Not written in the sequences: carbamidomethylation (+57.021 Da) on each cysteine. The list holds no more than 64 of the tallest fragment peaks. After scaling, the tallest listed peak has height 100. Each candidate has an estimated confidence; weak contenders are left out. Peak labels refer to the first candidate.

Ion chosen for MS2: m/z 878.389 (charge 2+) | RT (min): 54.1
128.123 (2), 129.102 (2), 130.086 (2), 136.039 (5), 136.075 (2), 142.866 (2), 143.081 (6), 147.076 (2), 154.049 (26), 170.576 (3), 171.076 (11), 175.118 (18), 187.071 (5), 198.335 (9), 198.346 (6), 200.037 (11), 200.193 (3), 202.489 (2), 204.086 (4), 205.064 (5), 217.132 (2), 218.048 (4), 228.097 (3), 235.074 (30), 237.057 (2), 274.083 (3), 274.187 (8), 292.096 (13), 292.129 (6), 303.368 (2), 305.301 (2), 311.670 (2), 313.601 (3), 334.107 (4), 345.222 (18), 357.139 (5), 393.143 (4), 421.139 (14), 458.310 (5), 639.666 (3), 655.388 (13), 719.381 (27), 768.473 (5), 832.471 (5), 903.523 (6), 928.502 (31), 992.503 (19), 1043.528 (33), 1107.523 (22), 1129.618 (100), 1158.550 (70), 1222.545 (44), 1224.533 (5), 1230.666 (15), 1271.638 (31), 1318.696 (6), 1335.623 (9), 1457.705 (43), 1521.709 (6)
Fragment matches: 175.118 y1+ +R; 274.187 y2+ +V; 345.222 y3+ +A; 458.310 y4+ +L; 719.381 y6+ +NM(ox); 832.471 y7+ +I; 992.503 y8+ +C; 1107.523 y9+ +D; 1222.545 y10+ +D; 1335.623 y11+ +I; 1521.709 y13+ +GE; 235.074 b2+ +SM(ox); 292.096 b3+ +G; 421.139 b4+ +E; 655.388 y6-CH4SO+; 768.473 y7-CH4SO+; 928.502 y8-CH4SO+; 1043.528 y9-CH4SO+; 1158.550 y10-CH4SO+; 1271.638 y11-CH4SO+; 1457.705 y13-CH4SO+; 171.076 b2-CH4SO+; 228.097 b3-CH4SO+; 274.083 b3-H2O+; 357.139 b4-CH4SO+; 393.143 a4+; 334.107 int M(ox)GE
Match: SM(ox)GEIDDCINM(ox)LAVR
Est. probability: 0.99
Theoretical neutral mass: 1754.7637 Da; Explained intensity: 66%; Cleavages seen: 12 of 14; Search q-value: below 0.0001; Organism: Schistosoma mansoni; Order not fixed by the main ion series: S1-M2, N10-M11
Probable second peptide in the scan: SFGM(ox)STPELTSVNLTR, charge 2, m/z 878.43; its peaks: 292.129 b3+; 903.523 y8+; 1129.618 y10+; 1230.666 y11+

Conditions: Organism: Schistosoma mansoni. Reanalysis of shotgun proteomics data from dissected esophageal fragments of adult Schistosoma mansoni worms, aimed at characterising esophageal gland proteins (such as MEG proteins) as potential vaccine antigens. The original design compared esophageal fragments with the posterior male body as a reference proteome. The sample: material: esophageal fragment of adult worm; time: adult, 45 days after mouse infection. Proteins were digested with trypsin. Acquisition was done on Q Exactive HF.